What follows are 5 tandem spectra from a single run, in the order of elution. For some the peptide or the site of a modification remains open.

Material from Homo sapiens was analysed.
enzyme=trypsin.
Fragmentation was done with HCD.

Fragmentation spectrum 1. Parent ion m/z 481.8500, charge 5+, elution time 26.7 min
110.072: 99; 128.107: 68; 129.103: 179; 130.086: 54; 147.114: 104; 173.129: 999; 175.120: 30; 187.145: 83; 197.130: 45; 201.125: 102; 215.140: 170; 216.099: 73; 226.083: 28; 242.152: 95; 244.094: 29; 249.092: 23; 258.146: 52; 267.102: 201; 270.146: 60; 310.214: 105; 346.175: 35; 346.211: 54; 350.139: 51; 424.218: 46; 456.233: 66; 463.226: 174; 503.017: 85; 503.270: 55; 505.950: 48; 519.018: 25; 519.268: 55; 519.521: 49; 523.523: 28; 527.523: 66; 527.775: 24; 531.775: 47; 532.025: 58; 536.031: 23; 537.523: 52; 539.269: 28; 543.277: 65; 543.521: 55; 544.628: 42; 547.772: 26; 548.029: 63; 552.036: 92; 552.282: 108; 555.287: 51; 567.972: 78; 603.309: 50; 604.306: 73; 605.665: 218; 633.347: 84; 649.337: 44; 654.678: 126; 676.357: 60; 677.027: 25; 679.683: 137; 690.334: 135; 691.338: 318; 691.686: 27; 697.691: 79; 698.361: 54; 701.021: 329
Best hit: SINEM(+15.99)LADRHLQRDNLHAQK [90%]
Fragment assignments:
110.072: 99 [imm. H]; 128.107: 68 [none]; 129.103: 179 [y1-H2O]; 130.086: 54 [y1-NH3]; 147.114: 104 [y1]; 173.129: 999 [a2]; 175.120: 30 [none]; 187.145: 83 [none]; 197.130: 45 [none]; 201.125: 102 [b2]; 215.140: 170 [none]; 216.099: 73 [none]; 226.083: 28 [none]; 242.152: 95 [none]; 244.094: 29 [none]; 249.092: 23 [none]; 258.146: 52 [y2-NH3]; 267.102: 201 [none]; 270.146: 60 [none]; 310.214: 105 [none]; 346.175: 35 [none]; 346.211: 54 [y3]; 350.139: 51 [none]; 424.218: 46 [none]; 456.233: 66 [none]; 463.226: 174 [none]; 503.017: 85 [none]; 503.270: 55 [none]; 505.950: 48 [y12³⁺]; 519.018: 25 [none]; 519.268: 55 [none]; 519.521: 49 [none]; 523.523: 28 [none]; 527.523: 66 [none]; 527.775: 24 [none]; 531.775: 47 [none]; 532.025: 58 [none]; 536.031: 23 [none]; 537.523: 52 [none]; 539.269: 28 [none]; 543.277: 65 [none]; 543.521: 55 [none]; 544.628: 42 [none]; 547.772: 26 [none]; 548.029: 63 [none]; 552.036: 92 [none]; 552.282: 108 [none]; 555.287: 51 [none]; 567.972: 78 [y14³⁺]; 603.309: 50 [none]; 604.306: 73 [none]; 605.665: 218 [y15³⁺]; 633.347: 84 [none]; 649.337: 44 [none]; 654.678: 126 [y16³⁺]; 676.357: 60 [none]; 677.027: 25 [none]; 679.683: 137 [none]; 690.334: 135 [none]; 691.338: 318 [none]; 691.686: 27 [none]; 697.691: 79 [y17³⁺]; 698.361: 54 [none]; 701.021: 329 [none]

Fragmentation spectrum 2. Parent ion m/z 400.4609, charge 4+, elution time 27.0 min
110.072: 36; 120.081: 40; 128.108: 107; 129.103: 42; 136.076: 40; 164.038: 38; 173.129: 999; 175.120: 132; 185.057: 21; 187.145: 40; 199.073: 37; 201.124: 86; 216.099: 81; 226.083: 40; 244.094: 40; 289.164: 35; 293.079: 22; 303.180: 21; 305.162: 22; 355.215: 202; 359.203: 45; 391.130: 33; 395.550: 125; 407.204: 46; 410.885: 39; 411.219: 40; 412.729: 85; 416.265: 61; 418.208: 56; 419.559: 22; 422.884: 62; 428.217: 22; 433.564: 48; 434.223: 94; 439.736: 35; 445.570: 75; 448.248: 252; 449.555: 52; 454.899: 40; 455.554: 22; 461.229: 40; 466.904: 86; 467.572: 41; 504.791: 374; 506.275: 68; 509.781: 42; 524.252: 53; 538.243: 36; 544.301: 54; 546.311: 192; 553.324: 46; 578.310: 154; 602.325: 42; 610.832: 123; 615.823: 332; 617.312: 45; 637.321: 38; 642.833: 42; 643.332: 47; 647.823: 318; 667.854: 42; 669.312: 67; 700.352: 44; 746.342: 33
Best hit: SINEM(+15.99)LADRHLQR [99%]
Fragment assignments:
110.072: 36 [imm. H]; 120.081: 40 [none]; 128.108: 107 [none]; 129.103: 42 [none]; 136.076: 40 [none]; 164.038: 38 [none]; 173.129: 999 [a2]; 175.120: 132 [y1]; 185.057: 21 [none]; 187.145: 40 [none]; 199.073: 37 [none]; 201.124: 86 [b2]; 216.099: 81 [int. NE-CO]; 226.083: 40 [int. NE-H2O]; 244.094: 40 [int. NE]; 289.164: 35 [none]; 293.079: 22 [none]; 303.180: 21 [y2]; 305.162: 22 [none]; 355.215: 202 [y5²⁺]; 359.203: 45 [none]; 391.130: 33 [int. NEM(+15.99)]; 395.550: 125 [none]; 407.204: 46 [none]; 410.885: 39 [none]; 411.219: 40 [none]; 412.729: 85 [y6²⁺]; 416.265: 61 [y3]; 418.208: 56 [none]; 419.559: 22 [none]; 422.884: 62 [none]; 428.217: 22 [none]; 433.564: 48 [none]; 434.223: 94 [none]; 439.736: 35 [y7-NH3²⁺]; 445.570: 75 [none]; 448.248: 252 [y7²⁺]; 449.555: 52 [none]; 454.899: 40 [none]; 455.554: 22 [none]; 461.229: 40 [none]; 466.904: 86 [y11³⁺]; 467.572: 41 [none]; 504.791: 374 [y8²⁺]; 506.275: 68 [none]; 509.781: 42 [none]; 524.252: 53 [none]; 538.243: 36 [none]; 544.301: 54 [none]; 546.311: 192 [y9-CH4SO²⁺]; 553.324: 46 [y4]; 578.310: 154 [y9²⁺]; 602.325: 42 [none]; 610.832: 123 [y10-CH4SO²⁺]; 615.823: 332 [none]; 617.312: 45 [none]; 637.321: 38 [none]; 642.833: 42 [y10²⁺]; 643.332: 47 [y10²⁺+i]; 647.823: 318 [none]; 667.854: 42 [none]; 669.312: 67 [none]; 700.352: 44 [none]; 746.342: 33 [none]

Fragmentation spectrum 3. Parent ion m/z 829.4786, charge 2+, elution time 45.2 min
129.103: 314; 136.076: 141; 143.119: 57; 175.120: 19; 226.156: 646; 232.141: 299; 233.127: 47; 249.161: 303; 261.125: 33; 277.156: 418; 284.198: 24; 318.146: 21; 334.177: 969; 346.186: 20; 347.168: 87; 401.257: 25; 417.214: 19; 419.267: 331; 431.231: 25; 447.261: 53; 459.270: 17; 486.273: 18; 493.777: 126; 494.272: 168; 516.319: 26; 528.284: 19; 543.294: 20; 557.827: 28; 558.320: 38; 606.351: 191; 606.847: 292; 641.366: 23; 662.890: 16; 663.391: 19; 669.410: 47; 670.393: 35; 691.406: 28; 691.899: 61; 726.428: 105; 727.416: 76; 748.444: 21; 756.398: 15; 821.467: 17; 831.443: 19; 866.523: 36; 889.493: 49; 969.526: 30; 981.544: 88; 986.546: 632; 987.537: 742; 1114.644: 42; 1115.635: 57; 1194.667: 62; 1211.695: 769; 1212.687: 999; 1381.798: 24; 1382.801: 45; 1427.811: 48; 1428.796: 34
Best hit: YLGIPKPYGPIINGR [99%]
Fragment assignments:
129.103: 314 [none]; 136.076: 141 [imm. Y]; 143.119: 57 [none]; 175.120: 19 [y1]; 226.156: 646 [int. PK]; 232.141: 299 [y2]; 233.127: 47 [int. PY-CO]; 249.161: 303 [a2]; 261.125: 33 [int. PY]; 277.156: 418 [b2]; 284.198: 24 [int. LGI]; 318.146: 21 [int. PYG]; 334.177: 969 [b3]; 346.186: 20 [y3]; 347.168: 87 [none]; 401.257: 25 [none]; 417.214: 19 [none]; 419.267: 331 [a4]; 431.231: 25 [int. YGPI]; 447.261: 53 [b4]; 459.270: 17 [y4]; 486.273: 18 [b9-H2O²⁺]; 493.777: 126 [y9²⁺]; 494.272: 168 [none]; 516.319: 26 [none]; 528.284: 19 [int. PYGPI]; 543.294: 20 [int. PKPYG]; 557.827: 28 [y10²⁺]; 558.320: 38 [none]; 606.351: 191 [y11²⁺]; 606.847: 292 [none]; 641.366: 23 [int. PYGPII]; 662.890: 16 [y12²⁺]; 663.391: 19 [y12²⁺+i]; 669.410: 47 [y6]; 670.393: 35 [none]; 691.406: 28 [y13²⁺]; 691.899: 61 [none]; 726.428: 105 [y7]; 727.416: 76 [none]; 748.444: 21 [none]; 756.398: 15 [none]; 821.467: 17 [none]; 831.443: 19 [none]; 866.523: 36 [none]; 889.493: 49 [y8]; 969.526: 30 [y9-NH3]; 981.544: 88 [none]; 986.546: 632 [y9]; 987.537: 742 [none]; 1114.644: 42 [y10]; 1115.635: 57 [none]; 1194.667: 62 [y11-NH3]; 1211.695: 769 [y11]; 1212.687: 999 [none]; 1381.798: 24 [y13]; 1382.801: 45 [none]; 1427.811: 48 [none]; 1428.796: 34 [none]

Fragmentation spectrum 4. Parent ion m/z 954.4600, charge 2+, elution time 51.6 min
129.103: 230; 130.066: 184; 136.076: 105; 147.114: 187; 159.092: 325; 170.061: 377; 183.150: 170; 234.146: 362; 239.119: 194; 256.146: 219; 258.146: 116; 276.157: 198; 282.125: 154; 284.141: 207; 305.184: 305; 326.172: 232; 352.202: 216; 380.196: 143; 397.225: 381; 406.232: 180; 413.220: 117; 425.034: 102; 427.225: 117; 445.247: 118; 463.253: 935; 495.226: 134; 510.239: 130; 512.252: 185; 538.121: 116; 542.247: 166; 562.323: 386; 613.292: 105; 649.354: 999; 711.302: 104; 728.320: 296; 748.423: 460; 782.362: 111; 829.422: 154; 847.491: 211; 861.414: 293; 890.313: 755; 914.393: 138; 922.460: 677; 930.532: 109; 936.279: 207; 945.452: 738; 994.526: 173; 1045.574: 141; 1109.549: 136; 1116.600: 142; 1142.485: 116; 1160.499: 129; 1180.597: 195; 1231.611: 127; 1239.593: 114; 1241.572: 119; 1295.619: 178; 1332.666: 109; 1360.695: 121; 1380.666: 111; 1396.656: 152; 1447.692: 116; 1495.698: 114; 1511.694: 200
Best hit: WPLDTDADM(+15.99)VVSVGTASK [99%]
Fragment assignments:
129.103: 230 [y1-H2O]; 130.066: 184 [none]; 136.076: 105 [none]; 147.114: 187 [y1]; 159.092: 325 [imm. W]; 170.061: 377 [none]; 183.150: 170 [none]; 234.146: 362 [y2]; 239.119: 194 [none]; 256.146: 219 [a2]; 258.146: 116 [int. VGT]; 276.157: 198 [none]; 282.125: 154 [none]; 284.141: 207 [b2]; 305.184: 305 [y3]; 326.172: 232 [int. PLD]; 352.202: 216 [none]; 380.196: 143 [none]; 397.225: 381 [b3]; 406.232: 180 [y4]; 413.220: 117 [none]; 425.034: 102 [none]; 427.225: 117 [none]; 445.247: 118 [y5-H2O]; 463.253: 935 [y5]; 495.226: 134 [none]; 510.239: 130 [none]; 512.252: 185 [b4]; 538.121: 116 [none]; 542.247: 166 [int. PLDTD]; 562.323: 386 [y6]; 613.292: 105 [none]; 649.354: 999 [y7]; 711.302: 104 [none]; 728.320: 296 [none]; 748.423: 460 [y8]; 782.362: 111 [none]; 829.422: 154 [y17-CH4SO²⁺]; 847.491: 211 [y9]; 861.414: 293 [y17²⁺]; 890.313: 755 [none]; 914.393: 138 [b8]; 922.460: 677 [prec-CH4SO²⁺]; 930.532: 109 [y10-CH4SO]; 936.279: 207 [none]; 945.452: 738 [prec-H2O²⁺]; 994.526: 173 [y10]; 1045.574: 141 [none]; 1109.549: 136 [y11]; 1116.600: 142 [y12-CH4SO]; 1142.485: 116 [b10-H2O]; 1160.499: 129 [b10]; 1180.597: 195 [y12]; 1231.611: 127 [none]; 1239.593: 114 [none]; 1241.572: 119 [none]; 1295.619: 178 [y13]; 1332.666: 109 [y14-CH4SO]; 1360.695: 121 [none]; 1380.666: 111 [none]; 1396.656: 152 [y14]; 1447.692: 116 [y15-CH4SO]; 1495.698: 114 [none]; 1511.694: 200 [y15]

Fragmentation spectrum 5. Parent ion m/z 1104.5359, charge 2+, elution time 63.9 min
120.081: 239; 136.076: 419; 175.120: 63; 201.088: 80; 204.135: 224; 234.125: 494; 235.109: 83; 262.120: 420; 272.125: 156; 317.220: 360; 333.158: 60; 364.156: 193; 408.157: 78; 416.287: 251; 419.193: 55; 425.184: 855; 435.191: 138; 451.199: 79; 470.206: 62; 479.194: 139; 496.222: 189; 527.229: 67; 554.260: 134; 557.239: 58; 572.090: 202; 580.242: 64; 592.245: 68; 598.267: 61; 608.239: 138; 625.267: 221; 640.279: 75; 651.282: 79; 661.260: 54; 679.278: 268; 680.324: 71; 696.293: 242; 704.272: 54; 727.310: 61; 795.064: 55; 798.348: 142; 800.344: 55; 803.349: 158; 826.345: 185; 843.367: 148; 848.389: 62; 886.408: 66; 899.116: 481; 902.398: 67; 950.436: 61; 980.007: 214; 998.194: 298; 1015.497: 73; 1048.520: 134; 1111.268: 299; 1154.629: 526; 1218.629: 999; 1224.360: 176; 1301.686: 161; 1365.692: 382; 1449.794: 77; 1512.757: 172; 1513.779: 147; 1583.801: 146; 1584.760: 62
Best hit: NFYAEAFFPDM(+15.99)VNMVVLGK [50%]; or NFYAEAFFPDMVNM(+15.99)VVLGK [50%]
The doubt is over which residue is modified.
Fragment assignments (top candidate):
120.081: 239 [imm. F]; 136.076: 419 [imm. Y]; 175.120: 63 [none]; 201.088: 80 [int. AE]; 204.135: 224 [y2]; 234.125: 494 [a2]; 235.109: 83 [int. YA]; 262.120: 420 [b2]; 272.125: 156 [int. AEA]; 317.220: 360 [y3]; 333.158: 60 [none]; 364.156: 193 [none]; 408.157: 78 [b3-NH3]; 416.287: 251 [y4]; 419.193: 55 [int. AEAF]; 425.184: 855 [b3]; 435.191: 138 [int. YAEA]; 451.199: 79 [none]; 470.206: 62 [none]; 479.194: 139 [b4-NH3]; 496.222: 189 [b4]; 527.229: 67 [none]; 554.260: 134 [none]; 557.239: 58 [none]; 572.090: 202 [none]; 580.242: 64 [none]; 592.245: 68 [none]; 598.267: 61 [none]; 608.239: 138 [b5-NH3]; 625.267: 221 [b5]; 640.279: 75 [none]; 651.282: 79 [none]; 661.260: 54 [none]; 679.278: 268 [b6-NH3]; 680.324: 71 [none]; 696.293: 242 [b6]; 704.272: 54 [int. PDM(+15.99)VNM]; 727.310: 61 [none]; 795.064: 55 [none]; 798.348: 142 [none]; 800.344: 55 [none]; 803.349: 158 [none]; 826.345: 185 [b7-NH3]; 843.367: 148 [b7]; 848.389: 62 [none]; 886.408: 66 [none]; 899.116: 481 [none]; 902.398: 67 [none]; 950.436: 61 [none]; 980.007: 214 [none]; 998.194: 298 [none]; 1015.497: 73 [none]; 1048.520: 134 [none]; 1111.268: 299 [none]; 1154.629: 526 [y11-CH4SO]; 1218.629: 999 [y11]; 1224.360: 176 [none]; 1301.686: 161 [none]; 1365.692: 382 [y12]; 1449.794: 77 [none]; 1512.757: 172 [y13]; 1513.779: 147 [none]; 1583.801: 146 [y14]; 1584.760: 62 [none]